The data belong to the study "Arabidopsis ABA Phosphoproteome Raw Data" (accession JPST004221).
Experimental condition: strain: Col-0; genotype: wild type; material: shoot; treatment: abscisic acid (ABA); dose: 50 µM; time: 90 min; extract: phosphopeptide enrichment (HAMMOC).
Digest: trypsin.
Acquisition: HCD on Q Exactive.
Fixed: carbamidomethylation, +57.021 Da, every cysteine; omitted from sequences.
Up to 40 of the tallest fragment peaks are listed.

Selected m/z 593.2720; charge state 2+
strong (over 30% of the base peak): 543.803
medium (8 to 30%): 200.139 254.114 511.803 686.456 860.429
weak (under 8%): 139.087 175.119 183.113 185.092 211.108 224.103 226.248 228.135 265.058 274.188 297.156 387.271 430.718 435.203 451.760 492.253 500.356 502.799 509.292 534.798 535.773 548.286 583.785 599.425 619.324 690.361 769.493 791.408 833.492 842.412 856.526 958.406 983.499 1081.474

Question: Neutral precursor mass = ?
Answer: 1184.529 Da, found by subtracting 1.00728 from the m/z and multiplying the difference by 2.

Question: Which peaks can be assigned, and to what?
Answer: 175.119 [y1 +R], 435.203 [y3 +ME], 548.286 [y4 +L], 619.324 [y5 +A], 690.361 [y6 +A], 791.408 [y7 +T], 958.406 [y8 +S(ph)], 228.135 [b2 +NL], 860.429 [y8-H3PO4], 430.718 [y8-H3PO4 2+], 211.108 [b2-NH3], 297.156 [b3-H3PO4], 200.139 [a2]

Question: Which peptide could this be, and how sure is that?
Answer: NLS(ph)TAALMER (0.99)

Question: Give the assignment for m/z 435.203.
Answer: m/z 435.203 is assigned as y3, that is, the last 3 residues (MER), charge 1+.

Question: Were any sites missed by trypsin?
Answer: Count: 0.